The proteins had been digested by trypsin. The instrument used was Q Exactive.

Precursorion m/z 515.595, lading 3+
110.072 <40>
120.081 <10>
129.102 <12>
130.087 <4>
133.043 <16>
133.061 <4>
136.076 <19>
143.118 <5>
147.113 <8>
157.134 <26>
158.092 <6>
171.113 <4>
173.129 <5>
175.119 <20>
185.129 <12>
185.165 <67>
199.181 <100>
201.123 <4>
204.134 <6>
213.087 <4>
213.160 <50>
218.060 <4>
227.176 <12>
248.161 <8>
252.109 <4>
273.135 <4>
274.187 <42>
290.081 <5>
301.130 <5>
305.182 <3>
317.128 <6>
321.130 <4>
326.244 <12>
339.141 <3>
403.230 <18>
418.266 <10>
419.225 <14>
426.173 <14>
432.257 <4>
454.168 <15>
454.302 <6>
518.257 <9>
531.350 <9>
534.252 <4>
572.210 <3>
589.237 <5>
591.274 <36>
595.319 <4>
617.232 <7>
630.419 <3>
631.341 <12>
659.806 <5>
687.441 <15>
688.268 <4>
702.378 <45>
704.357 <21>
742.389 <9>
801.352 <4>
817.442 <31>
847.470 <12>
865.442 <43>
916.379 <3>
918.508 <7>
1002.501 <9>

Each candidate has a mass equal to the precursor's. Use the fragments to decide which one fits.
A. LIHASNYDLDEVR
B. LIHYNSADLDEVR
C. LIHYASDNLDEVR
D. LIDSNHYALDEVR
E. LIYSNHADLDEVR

D fits best.

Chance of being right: 99%
Peak assignments: {"199.18": "a2", "702.38": "y6", "865.44": "y7", "274.19": "y2", "110.07": "immonium H", "157.13": "AL-28 internal", "175.12": "y1", "136.08": "immonium Y", "403.23": "y3", "454.17": "DSNH internal", "631.34": "y5", "185.13": "AL internal", "227.18": "b2", "1002.50": "y8", "518.26": "y4", "158.09": "y1-17", "659.81": "y11^2", "301.13": "HY internal", "273.14": "HY-28 internal", "252.11": "NH internal", "321.13": "SNH-18 internal", "339.14": "SNH internal"}